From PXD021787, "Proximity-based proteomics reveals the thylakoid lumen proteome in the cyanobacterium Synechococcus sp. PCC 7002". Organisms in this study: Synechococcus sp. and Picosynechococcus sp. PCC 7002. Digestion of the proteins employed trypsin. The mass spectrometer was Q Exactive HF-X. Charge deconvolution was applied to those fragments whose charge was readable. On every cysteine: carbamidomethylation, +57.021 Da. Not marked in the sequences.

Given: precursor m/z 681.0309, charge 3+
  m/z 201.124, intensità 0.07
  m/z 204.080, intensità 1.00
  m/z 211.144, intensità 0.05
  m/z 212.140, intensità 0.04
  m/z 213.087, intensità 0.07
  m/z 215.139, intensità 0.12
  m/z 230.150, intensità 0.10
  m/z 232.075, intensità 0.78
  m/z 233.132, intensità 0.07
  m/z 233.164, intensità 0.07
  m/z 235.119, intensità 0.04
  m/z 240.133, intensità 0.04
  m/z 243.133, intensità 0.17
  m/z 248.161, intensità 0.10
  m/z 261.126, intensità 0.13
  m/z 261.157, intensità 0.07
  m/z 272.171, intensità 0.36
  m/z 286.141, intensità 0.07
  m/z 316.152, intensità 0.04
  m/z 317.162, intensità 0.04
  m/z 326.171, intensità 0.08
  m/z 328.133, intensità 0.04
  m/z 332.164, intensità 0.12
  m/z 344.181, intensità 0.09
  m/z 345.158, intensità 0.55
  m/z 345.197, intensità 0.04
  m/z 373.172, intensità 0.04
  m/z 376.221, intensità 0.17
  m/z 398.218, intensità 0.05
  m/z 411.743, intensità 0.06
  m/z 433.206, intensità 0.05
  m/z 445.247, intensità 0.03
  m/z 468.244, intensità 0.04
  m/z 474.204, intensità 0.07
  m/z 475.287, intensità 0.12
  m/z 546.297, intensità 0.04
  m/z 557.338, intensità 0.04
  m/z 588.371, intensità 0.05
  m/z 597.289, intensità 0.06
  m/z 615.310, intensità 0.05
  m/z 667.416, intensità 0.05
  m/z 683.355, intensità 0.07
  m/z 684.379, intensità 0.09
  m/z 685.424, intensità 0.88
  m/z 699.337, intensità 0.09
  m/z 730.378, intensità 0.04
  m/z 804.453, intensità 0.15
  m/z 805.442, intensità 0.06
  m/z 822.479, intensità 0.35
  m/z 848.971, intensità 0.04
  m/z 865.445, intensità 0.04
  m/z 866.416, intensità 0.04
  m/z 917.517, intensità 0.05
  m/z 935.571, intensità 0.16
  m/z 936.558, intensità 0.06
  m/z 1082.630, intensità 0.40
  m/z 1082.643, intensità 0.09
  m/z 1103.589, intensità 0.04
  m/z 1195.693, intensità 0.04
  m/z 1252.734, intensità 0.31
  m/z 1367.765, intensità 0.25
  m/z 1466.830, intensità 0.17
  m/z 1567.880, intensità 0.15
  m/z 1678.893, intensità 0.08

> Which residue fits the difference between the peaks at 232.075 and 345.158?
Peak-to-peak difference 113.083; matches leucine or isoleucine (L/I), residue mass 113.084.

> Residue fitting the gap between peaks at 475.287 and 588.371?
Between the peaks lies a gap of 113.084, matching leucine or isoleucine (L/I), for which the residue mass is 113.084.

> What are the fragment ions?
248.161 [y2], 376.221 [y4], 475.287 [y5], 588.371 [y6], 685.424 [y7], 822.479 [y8], 411.743 [y8 2+], 935.571 [y9], 1082.630 [y10], 1252.734 [y12], 1367.765 [y13], 684.379 [y13 2+], 1466.830 [y14], 1567.880 [y15], 848.971 [y16 2+], 232.075 [b2], 345.158 [b3], 474.204 [b4], 230.150 [y2-H2O], 667.416 [y7-H2O], 805.442 [y8-NH3], 1678.893 [y16-H2O], 204.080 [a2], 317.162 [a3], 201.124 [internal TV], 211.144 [internal PL], 215.139 [internal LE-CO], 233.164 [internal LF-CO], 235.119 [internal HP], 243.133 [internal LE], 261.157 [internal LF], 286.141 [internal DGL], 316.152 [internal TVD], 326.171 [internal LET-H2O], 344.181 [internal LET], 373.172 [internal TVDG], 398.218 [internal FLH], 433.206 [internal DGLF]

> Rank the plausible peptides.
{"CALETVDGLFLHPLVGATK": "almost certain"}

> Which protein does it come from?
Sulfate adenylyltransferase (sat, B1XLP7, Picosynechococcus sp.), residues 213 to 231 (not unique: other genes encoding it, 1).

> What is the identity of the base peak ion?
The ion a2 accounts for m/z 204.080: the first 2 residues (CA), charge 1+, minus CO.